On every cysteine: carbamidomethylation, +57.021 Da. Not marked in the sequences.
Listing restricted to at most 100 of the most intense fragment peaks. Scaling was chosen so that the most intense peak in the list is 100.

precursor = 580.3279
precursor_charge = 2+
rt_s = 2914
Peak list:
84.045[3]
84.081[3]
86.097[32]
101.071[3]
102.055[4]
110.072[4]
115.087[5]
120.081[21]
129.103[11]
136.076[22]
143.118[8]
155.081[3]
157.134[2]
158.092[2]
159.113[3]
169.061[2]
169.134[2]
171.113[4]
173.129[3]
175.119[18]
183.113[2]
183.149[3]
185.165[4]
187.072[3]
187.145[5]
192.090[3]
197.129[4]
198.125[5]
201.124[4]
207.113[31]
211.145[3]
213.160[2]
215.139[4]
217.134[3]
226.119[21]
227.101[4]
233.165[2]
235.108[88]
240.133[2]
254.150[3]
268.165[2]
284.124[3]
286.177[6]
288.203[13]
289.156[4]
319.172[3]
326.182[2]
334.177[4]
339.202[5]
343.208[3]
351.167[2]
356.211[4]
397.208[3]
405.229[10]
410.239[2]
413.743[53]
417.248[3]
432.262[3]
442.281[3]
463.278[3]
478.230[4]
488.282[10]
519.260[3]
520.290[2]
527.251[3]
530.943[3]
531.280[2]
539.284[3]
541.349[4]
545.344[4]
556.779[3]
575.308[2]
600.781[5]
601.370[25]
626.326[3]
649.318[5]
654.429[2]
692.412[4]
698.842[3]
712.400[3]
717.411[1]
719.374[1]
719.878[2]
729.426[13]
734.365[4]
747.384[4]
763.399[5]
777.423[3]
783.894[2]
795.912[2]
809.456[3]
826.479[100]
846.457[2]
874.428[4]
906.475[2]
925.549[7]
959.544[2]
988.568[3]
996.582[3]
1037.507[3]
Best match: YAVPQLAELR - secure, 99%
Theoretical neutral mass: 1158.6397 Da; Precursor error: +1.3 ppm; Intensity explained: 69%; Bond coverage: 9 of 9; Protein match: ATP-grasp domain-containing protein (FRAAL4687, Q0RGQ7); Taxon: Frankia alni
Explained peaks:
ion	m/z
imm(E-H2O)	84.045
imm(L/I)	86.097
imm(Q)	101.071
imm(E)	102.055
imm(Y)	136.076
internal-AV-CO	143.118
y1-NH3	158.092
internal-VP-CO	169.134
internal-AV	171.113
y1	175.119
internal-VP	197.129
internal-PQ-CO	198.125
a2	207.113
internal-PQ	226.119
b2	235.108
internal-AVP	268.165
y2	288.203
b3	334.177
internal-PQL	339.202
y6-H2O++	356.211
y7-NH3++	405.229
internal-PQLA	410.239
y7++	413.743
y3	417.248
y8++	463.278
y4	488.282
internal-PQLAE	539.284
y5	601.370
y6-NH3	712.400
y6	729.426
y7-NH3	809.456
y7	826.479
y8	925.549
y9	996.582

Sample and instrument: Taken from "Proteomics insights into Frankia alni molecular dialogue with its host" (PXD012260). The sample was sourced from Frankia alni ACN14a. The enzyme used for digestion was trypsin. MS/MS acquired on Q Exactive.